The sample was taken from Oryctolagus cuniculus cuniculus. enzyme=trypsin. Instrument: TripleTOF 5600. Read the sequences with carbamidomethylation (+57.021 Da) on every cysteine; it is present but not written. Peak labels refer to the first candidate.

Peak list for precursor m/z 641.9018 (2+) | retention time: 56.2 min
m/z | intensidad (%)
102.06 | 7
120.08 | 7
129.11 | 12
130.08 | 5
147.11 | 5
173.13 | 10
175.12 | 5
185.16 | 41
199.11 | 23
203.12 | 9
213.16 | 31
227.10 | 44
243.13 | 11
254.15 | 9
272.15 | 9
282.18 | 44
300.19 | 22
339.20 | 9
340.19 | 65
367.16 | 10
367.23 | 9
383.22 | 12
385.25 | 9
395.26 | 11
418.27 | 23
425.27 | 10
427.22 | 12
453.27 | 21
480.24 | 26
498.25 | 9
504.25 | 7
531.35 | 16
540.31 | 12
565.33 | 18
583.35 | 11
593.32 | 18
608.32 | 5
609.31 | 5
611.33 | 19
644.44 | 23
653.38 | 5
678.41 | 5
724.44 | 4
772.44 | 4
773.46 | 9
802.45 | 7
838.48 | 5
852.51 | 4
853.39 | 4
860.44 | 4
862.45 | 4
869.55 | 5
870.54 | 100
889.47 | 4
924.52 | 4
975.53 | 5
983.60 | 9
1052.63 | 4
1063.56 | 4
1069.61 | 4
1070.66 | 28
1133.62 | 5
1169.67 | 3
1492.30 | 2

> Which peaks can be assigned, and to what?
418.27 y4, 531.35 y5 +L, 644.44 y6 +L, 870.54 y8 +PE, 983.60 y9 +I, 1070.66 y10 +S, 213.16 b2 +LV, 300.19 b3 +S, 852.51 y8-H2O, 1052.63 y10-H2O, 282.18 b3-H2O, 395.26 b4-H2O, 185.16 a2, 199.11 internal PE-CO, 227.10 internal PE, 340.19 internal IPE, 427.22 internal SIPE, 453.27 internal IPEL, 102.06 imm(E)

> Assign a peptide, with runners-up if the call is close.
LVSIPELLSAIK
Match probability: 99%

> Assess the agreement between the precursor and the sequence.
Calculated m/z: 641.9027; error: -1.4 ppm.

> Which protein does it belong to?
Ubiquitin carboxyl-terminal hydrolase 24 (USP24, G1T9V6), residues 356 to 367.

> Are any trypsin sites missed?
It has none.